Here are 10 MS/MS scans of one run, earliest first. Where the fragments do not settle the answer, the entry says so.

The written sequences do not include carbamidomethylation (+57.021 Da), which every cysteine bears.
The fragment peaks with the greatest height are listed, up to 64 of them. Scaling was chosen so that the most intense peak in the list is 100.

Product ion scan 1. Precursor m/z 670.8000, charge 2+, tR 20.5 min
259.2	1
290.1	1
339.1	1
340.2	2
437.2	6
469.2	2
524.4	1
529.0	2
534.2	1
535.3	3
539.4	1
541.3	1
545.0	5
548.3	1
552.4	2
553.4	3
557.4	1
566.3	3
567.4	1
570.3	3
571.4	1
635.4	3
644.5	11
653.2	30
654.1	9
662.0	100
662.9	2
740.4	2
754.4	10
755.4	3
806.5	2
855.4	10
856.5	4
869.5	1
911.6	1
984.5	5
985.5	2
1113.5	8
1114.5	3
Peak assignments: y3+ at 437.2, y4+ at 566.3, y4+ iso1 at 567.4, b5-NH3+ at 570.3, b5-NH3+ iso1 at 571.4, y5-H2O+ at 635.4, y5+ at 653.2, y5+ iso1 at 654.1, p-H2O++ at 662.0, y6+ at 754.4, y6+ iso1 at 755.4, y7+ at 855.4, y7+ iso1 at 856.5, y8+ at 984.5, y8+ iso1 at 985.5, y9+ at 1113.5, y9+ iso1 at 1114.5
Suggested sequence: QVEETTSEFDR
Certainty: 99%
Runners-up: none close
Elemental formula: C55H85N15O24 | Order taken from the database: Q1-V2, F9-R11

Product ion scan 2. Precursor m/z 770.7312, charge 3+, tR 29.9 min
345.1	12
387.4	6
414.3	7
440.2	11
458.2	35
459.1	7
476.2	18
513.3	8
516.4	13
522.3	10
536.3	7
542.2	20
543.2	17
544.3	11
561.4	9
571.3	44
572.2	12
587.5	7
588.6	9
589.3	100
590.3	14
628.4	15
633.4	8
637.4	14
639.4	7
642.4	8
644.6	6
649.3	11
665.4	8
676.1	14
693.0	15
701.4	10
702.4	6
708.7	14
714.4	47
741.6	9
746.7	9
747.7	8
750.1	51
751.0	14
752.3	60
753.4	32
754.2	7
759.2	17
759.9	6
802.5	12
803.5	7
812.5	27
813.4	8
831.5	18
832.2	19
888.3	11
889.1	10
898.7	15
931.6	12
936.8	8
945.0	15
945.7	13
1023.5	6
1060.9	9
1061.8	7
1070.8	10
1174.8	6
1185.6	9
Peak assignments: y3+ at 387.4, y4+ at 516.4, b6+ at 536.3, b7+ at 649.3, y6+ or y12++ at 701.4, y19+++ at 714.4, y13++ at 750.1, y7+ at 802.5, y7+ iso1 at 803.5, b8+ at 812.5, b8+ iso1 at 813.4, y14++ at 831.5, y15++ at 888.3, y8+ at 931.6, y16++ at 945.0, b10+ at 1023.5, y19++ at 1070.8, y10+ at 1174.8
Suggested sequence: AVGGHNLYPNLNEETGKELVR
Certainty: 99%
Runners-up: none close
Elemental formula: C100H160N30O33 | Order taken from the database: A1-V2, G3-H5, P9-N10, N12-E13, T15-K17, L19-R21

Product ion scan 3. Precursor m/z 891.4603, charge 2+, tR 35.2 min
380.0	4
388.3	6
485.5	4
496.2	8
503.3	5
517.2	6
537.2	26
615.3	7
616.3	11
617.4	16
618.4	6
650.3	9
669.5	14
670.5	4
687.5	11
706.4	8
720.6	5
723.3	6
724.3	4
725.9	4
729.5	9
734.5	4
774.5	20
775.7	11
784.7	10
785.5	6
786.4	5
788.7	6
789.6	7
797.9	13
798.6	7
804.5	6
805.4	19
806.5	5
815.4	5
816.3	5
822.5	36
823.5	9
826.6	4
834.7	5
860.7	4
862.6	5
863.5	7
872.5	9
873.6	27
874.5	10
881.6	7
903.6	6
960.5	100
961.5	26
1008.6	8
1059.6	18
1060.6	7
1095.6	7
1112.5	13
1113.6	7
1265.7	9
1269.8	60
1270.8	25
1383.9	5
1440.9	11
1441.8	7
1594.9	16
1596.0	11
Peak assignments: y3+ at 388.3, b6-NH3+ at 496.2, y4+ at 517.2, y6-H2O+ at 669.5, y6+ at 687.5, b8-NH3+ at 706.4, b8+ at 723.3, y7+ at 774.5, b9-H2O+ at 804.5, b9-NH3+ at 805.4, b9-NH3+ iso1 at 806.5, b9+ at 822.5, b9+ iso1 at 823.5, y16++ at 834.7, b10-NH3+ at 862.6, y8+ at 903.6, y9+ at 960.5, y9+ iso1 at 961.5, b11+ at 1008.6, y10+ at 1059.6, y10+ iso1 at 1060.6, b12+ at 1095.6, b14+ at 1265.7, y12+ at 1269.8, y12+ iso1 at 1270.8, y13+ at 1383.9, y14+ at 1440.9, y14+ iso1 at 1441.8
Suggested sequence: GGVQGNPLVGESGLEVNR
Certainty: 99%
Runners-up: none close
Elemental formula: C74H124N24O27 | Order taken from the database: V3-Q4, P7-L8, G13-L14, V16-R18

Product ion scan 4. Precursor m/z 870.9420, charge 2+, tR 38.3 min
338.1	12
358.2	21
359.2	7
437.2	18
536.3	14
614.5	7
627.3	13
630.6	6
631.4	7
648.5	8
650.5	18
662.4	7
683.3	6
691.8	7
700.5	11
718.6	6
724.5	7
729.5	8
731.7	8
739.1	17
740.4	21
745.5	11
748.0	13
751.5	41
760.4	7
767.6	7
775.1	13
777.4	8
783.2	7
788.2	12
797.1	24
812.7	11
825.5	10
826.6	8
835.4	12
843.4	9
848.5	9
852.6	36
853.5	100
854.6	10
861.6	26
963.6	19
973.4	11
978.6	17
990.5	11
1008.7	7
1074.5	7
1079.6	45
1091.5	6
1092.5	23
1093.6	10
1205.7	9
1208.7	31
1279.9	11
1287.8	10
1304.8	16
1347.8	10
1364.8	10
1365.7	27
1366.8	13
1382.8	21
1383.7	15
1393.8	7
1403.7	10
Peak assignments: y2+ at 338.1, y3+ at 437.2, y4+ at 536.3, y11-H2O++ at 631.4, y5+ at 650.5, b6+ at 662.4, b7-H2O+ at 745.5, y13++ at 748.0, y6+ at 751.5, b9-NH3+ at 973.4, y8+ at 978.6, b9+ at 990.5, b10-NH3+ at 1074.5, y9+ at 1079.6, b10+ at 1091.5, b11+ at 1205.7, y10+ at 1208.7, y12+ at 1393.8, b13+ at 1403.7
Suggested sequence: VFTNAETNLTNVVYR
Certainty: 99%
Runners-up: none close
Elemental formula: C77H121N21O25 | Order taken from the database: V1-F2, N4-A5, N8-L9, Y14-R15

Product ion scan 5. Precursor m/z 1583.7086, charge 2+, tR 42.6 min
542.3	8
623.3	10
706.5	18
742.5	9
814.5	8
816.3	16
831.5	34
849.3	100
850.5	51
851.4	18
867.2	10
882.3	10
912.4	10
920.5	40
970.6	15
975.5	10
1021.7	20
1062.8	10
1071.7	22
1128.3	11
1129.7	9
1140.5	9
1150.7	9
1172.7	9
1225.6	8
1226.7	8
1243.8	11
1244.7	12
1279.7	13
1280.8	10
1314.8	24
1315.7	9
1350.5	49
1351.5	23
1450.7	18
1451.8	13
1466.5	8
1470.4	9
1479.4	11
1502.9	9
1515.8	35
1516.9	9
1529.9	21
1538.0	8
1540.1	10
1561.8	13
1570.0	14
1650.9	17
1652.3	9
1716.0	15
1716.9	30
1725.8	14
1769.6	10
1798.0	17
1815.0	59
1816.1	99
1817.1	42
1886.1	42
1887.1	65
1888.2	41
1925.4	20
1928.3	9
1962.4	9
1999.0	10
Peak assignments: y6+ at 623.3, y8-H2O+ at 831.5, y8+ at 849.3, y8+ iso1 at 850.5, y9+ at 920.5, y10+ at 1021.7, b10+ at 1071.7, y11+ at 1150.7, y12+ at 1279.7, y12+ iso1 at 1280.8, y13+ at 1350.5, y13+ iso1 at 1351.5, b14+ at 1515.8, b14+ iso1 at 1516.9, b16+ at 1716.0, b17-NH3+ at 1798.0, b17+ at 1815.0, b18+ at 1886.1
Suggested sequence: MADAILEAKQGEEEAEVAEETAPETETTTA selected as M+2
Certainty: 85%
Runners-up: something else (prob. 15%)
Elemental formula: C130H210N32O57S | Order taken from the database: M1-Q10, G11-E14, A15-E16, P23-E24, T25-A30

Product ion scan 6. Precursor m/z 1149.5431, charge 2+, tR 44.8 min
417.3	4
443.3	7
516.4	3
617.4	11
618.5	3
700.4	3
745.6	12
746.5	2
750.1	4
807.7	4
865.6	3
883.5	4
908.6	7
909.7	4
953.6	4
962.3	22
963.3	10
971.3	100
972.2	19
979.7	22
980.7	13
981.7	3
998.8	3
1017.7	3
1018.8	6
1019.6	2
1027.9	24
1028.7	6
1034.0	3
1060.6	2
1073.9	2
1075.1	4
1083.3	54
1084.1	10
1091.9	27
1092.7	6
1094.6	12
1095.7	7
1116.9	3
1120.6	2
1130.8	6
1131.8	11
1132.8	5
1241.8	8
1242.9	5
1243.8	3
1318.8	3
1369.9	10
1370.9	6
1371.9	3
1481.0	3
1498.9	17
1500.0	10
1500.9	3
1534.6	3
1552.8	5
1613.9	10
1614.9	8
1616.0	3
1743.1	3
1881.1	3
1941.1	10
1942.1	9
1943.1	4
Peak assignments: y3+ at 417.3, y4+ at 516.4, y5+ at 617.4, y5+ iso1 at 618.5, y6+ at 745.6, y6+ iso1 at 746.5, y12++ at 750.1, y13++ at 807.7, y7+ at 908.6, y7+ iso1 at 909.7, y16-H2O++ at 962.3, y16++ at 971.3, y8+ at 979.7, y8+ iso1 at 980.7, y17++ at 1027.9, y18++ at 1091.9, y9+ at 1094.6, y9+ iso1 at 1095.7, y10+ at 1241.8, y10+ iso1 at 1242.9, b11+ at 1318.8, y11+ at 1369.9, y11+ iso1 at 1370.9, y12-H2O+ at 1481.0, y12+ at 1498.9, y12+ iso1 at 1500.0, b13+ at 1552.8, y13+ at 1613.9, y13+ iso1 at 1614.9, b16+ at 1881.1, y16+ at 1941.1, y16+ iso1 at 1942.1
Suggested sequence: DQLPTEDEQFDAYKTVLER selected as M+1
Certainty: 90%
Runners-up: none close
Elemental formula: C100H153N25O37 | Order taken from the database: P4-E6, L17-R19

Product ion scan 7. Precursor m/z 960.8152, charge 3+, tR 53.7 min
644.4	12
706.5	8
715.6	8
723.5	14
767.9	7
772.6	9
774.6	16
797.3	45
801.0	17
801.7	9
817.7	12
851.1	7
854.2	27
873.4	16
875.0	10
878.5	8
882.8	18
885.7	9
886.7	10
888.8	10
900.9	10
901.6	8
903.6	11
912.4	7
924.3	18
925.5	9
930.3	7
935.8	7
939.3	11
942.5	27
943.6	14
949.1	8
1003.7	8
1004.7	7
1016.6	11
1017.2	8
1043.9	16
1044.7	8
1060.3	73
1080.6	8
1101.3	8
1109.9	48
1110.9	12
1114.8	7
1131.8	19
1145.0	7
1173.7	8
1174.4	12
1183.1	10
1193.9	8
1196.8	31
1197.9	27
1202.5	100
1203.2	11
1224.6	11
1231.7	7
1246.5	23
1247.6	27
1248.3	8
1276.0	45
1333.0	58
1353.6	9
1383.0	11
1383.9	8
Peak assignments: y5+ at 644.4, b14++ at 767.9, y6+ at 772.6, y13++ at 801.0, b15++ at 817.7, y7+ at 873.4, b16++ at 875.0, y15++ at 924.3, y17++ at 1016.6, y18++ at 1060.3, y19++ at 1109.9, y20++ at 1173.7, y21++ at 1202.5, y10+ at 1246.5, y22++ at 1276.0, y23++ at 1333.0, b24++ at 1353.6
Suggested sequence: SQNFGQVSNAFVRVVDEETQNELLR selected as M+1
Certainty: 80%
Runners-up: SQNFGQVSN[Deamidated]AFVRVVDEETQNELLR (prob. 10%)
Either deamidation, or the instrument picked a heavier isotope.

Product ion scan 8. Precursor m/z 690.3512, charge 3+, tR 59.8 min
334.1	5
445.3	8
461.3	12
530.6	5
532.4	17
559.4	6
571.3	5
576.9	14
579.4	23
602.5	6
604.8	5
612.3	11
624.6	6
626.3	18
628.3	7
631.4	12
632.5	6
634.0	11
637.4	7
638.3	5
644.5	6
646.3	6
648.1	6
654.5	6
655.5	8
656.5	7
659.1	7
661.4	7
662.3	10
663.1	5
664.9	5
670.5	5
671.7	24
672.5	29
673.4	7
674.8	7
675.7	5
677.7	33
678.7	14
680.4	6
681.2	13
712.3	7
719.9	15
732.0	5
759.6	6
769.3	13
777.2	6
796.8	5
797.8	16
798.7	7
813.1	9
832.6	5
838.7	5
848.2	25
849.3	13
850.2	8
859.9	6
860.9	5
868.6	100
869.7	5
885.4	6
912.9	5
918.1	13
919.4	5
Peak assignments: b3+ at 334.1, y4+ at 445.3, y5+ at 532.4, y15+++ at 579.4, y6+ at 631.4, y6+ iso1 at 632.5, b12++ at 719.9, b13++ at 769.3, b14++ at 813.1, y15++ at 868.6, y16++ at 918.1
Suggested sequence: SFVPYMDKIQ[Deamidated]EVVSNVGR
Certainty: 85%
Runners-up: something else (prob. 15%)
Elemental formula: C92H145N23O29S | Order taken from the database: S1-F2, P4-V12, N15-R18

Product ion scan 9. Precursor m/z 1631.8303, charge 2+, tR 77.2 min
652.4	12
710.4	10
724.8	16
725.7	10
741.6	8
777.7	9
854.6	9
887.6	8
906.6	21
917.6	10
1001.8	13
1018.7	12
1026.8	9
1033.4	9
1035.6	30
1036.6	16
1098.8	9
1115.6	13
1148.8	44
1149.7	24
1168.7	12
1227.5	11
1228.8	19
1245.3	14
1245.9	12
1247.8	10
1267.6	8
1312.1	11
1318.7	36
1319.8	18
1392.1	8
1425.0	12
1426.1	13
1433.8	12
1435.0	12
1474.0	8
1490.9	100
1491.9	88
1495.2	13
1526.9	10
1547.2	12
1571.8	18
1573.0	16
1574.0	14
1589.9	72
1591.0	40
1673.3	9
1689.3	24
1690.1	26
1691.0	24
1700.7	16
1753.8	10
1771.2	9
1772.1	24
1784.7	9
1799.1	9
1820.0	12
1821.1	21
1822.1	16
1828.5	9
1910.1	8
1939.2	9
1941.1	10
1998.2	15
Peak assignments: b6-H2O+ at 652.4, b7+ at 741.6, y7+ at 777.7, b8+ at 854.6, y8+ at 906.6, y9+ at 1035.6, y9+ iso1 at 1036.6, y10+ at 1148.8, y10+ iso1 at 1149.7, b11-NH3+ at 1228.8, b11+ at 1245.9, y11+ at 1247.8, y12+ at 1318.7, y12+ iso1 at 1319.8, b13-NH3+ at 1425.0, y13+ at 1433.8, y14-NH3+ at 1474.0, y14+ at 1490.9, y14+ iso1 at 1491.9, b14+ at 1573.0, b14+ iso1 at 1574.0, y15+ at 1589.9, y15+ iso1 at 1591.0, b16+ at 1771.2, y17+ at 1820.0, y19-H2O+ at 1998.2
Suggested sequence: TLENVLAIYNNPVMVVGDAVIEESEGITDR selected as M+2
Certainty: 55%
Runners-up: TLENVLAIYN[Deamidated]NPVMVVGDAVIEESEGITDR selected as M+1 (prob. 25%); TLENVLAIYNN[Deamidated]PVMVVGDAVIEESEGITDR selected as M+1 (prob. 5%); something else (prob. 15%)
Either deamidation, or the instrument picked a heavier isotope.

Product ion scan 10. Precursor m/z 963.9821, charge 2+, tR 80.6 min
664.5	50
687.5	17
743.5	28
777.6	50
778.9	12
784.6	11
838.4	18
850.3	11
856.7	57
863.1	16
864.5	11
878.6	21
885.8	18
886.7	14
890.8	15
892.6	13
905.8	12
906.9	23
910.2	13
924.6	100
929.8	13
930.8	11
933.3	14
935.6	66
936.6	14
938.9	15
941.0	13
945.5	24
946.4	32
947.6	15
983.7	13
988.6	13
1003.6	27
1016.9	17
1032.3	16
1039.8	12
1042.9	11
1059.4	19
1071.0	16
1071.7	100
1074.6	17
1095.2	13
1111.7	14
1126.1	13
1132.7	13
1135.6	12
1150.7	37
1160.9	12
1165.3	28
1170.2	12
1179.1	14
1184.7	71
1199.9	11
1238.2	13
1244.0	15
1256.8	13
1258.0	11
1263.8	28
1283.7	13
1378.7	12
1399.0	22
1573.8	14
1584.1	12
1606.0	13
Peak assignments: y5+ at 664.5, b7+ at 743.5, y6+ at 777.6, b8+ or y14++ at 856.7, y7+ at 924.6, b9+ at 1003.6, y8+ at 1071.7, b10-H2O+ at 1132.7, b10+ at 1150.7, y9+ at 1184.7, b11+ at 1263.8, y10+ at 1283.7, y11+ at 1399.0, y13+ at 1584.1, b14+ at 1606.0
Suggested sequence: DVQ[Deamidated]GQDVLFFIDNIFR
Certainty: 70%
Runners-up: DVQGQ[Deamidated]DVLFFIDNIFR (prob. 25%)
The peaks do not settle the modification site.

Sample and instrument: The sample was obtained from Bacillus subtilis subsp. subtilis str. 168. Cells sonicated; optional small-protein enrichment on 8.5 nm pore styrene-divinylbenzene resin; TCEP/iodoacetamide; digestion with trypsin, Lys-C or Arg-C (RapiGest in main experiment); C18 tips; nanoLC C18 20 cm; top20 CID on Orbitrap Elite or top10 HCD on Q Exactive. Sample details: strain: 168 trp+; material: cells (intracellular proteins); extract: Arg-C digest; method: LTQ Orbitrap Elite, CID. Digestion protease: trypsin. Ion dissociation was performed by CID. Expect fragment mass errors of up to 0.5 m/z.